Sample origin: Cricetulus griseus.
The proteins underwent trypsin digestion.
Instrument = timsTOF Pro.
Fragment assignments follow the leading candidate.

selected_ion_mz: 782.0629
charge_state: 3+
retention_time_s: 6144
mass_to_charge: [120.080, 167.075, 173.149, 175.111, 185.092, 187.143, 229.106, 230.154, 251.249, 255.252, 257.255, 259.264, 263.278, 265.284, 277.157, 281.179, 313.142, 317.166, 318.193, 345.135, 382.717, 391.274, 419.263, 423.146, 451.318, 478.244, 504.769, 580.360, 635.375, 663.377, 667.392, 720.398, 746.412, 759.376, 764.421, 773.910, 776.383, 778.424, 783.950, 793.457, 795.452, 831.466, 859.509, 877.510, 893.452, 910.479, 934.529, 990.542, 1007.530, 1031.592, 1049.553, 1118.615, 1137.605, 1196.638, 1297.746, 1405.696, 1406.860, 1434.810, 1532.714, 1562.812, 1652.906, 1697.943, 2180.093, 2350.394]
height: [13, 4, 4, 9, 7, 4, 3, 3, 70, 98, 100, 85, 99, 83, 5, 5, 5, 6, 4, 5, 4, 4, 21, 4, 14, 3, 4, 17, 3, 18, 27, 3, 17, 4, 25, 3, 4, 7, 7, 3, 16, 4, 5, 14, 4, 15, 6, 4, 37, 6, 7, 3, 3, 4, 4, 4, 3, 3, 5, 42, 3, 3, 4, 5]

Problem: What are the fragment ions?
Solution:
451.32 y1 +K[+304.2071]
580.36 y2 +E
667.39 y3 +S
795.45 y4 +Q
910.48 y5 +D
1007.53 y6 +P
663.38 b3 +[+304.2071]-NPF
764.42 b4 +T
877.51 b5 +L
934.53 b6 +G
1049.55 b7 +D
778.42 y4-NH3
893.45 y5-NH3
746.41 b4-H2O
1532.71 b12-NH3
635.38 a3
776.38 precursor-NH3 3+
120.08 Imm-F

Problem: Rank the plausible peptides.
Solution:
1. [+304.2071]-NPFTLGDSSNPDQSEK[+304.2071] - 99%

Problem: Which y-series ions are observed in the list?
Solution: y1, y2, y3, y4, y5 and y6.